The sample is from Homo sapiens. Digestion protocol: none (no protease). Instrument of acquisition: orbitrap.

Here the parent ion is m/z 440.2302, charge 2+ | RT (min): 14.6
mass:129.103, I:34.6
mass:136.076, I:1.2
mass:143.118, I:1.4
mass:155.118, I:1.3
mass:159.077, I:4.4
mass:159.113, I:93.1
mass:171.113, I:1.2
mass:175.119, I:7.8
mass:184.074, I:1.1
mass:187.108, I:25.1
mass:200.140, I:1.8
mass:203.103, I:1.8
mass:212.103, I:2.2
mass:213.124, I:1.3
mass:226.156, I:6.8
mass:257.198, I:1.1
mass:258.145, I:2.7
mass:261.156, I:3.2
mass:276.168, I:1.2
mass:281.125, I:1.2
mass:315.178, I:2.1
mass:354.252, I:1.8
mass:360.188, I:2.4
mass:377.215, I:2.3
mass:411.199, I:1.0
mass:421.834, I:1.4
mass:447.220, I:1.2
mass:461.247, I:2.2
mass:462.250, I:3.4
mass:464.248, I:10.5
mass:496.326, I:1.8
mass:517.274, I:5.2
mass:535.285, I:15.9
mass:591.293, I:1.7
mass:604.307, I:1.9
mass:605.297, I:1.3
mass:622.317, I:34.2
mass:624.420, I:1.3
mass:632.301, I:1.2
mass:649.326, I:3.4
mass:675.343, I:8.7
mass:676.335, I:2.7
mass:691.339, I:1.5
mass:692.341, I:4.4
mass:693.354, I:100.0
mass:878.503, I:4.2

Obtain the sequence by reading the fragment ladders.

Precursor at m/z 440.2302 and 2+, hence neutral mass 878.446 Da.

We read the y series from the C-terminus, starting from water plus a proton (19.018):
y1 175.119: +156.101 = R
y2 276.168: +101.049 = T
y3 377.215: +101.047 = T
y4 464.248: +87.033 = S
y5 535.285: +71.037 = A
y6 622.317: +87.032 = S
y7 693.354: +71.037 = A
From the last y ion to the whole peptide (MH+): 186.10 = a gap that may be W, or S + V (this step gives no order)

b series, reading in from the N-terminus, initial value a proton (1.007):
b2 187.108: +186.101 = a gap that may be S + V (this step gives no order)
b3 258.145: +71.037 = A

The steps fix <gap 186.101>ASASTTR, where a mass stands for residues that they leave open.

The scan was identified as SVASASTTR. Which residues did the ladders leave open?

186.101: SV, 186.100 by calculation
The peptide's calculated mass is 878.446 Da.

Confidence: confident, 99%
Assigned peaks: {"693.354": "y7", "159.113": "a2", "622.317": "y6", "187.108": "b2", "535.285": "y5", "464.248": "y4", "675.343": "y7-H2O", "175.119": "y1", "517.274": "y5-H2O", "159.077": "internal-AS", "258.145": "b3", "360.188": "y3-NH3", "377.215": "y3", "604.307": "y6-H2O", "203.103": "internal-TT", "143.118": "internal-VA-CO", "605.297": "y6-NH3", "276.168": "y2", "171.113": "internal-VA", "447.220": "y4-NH3"}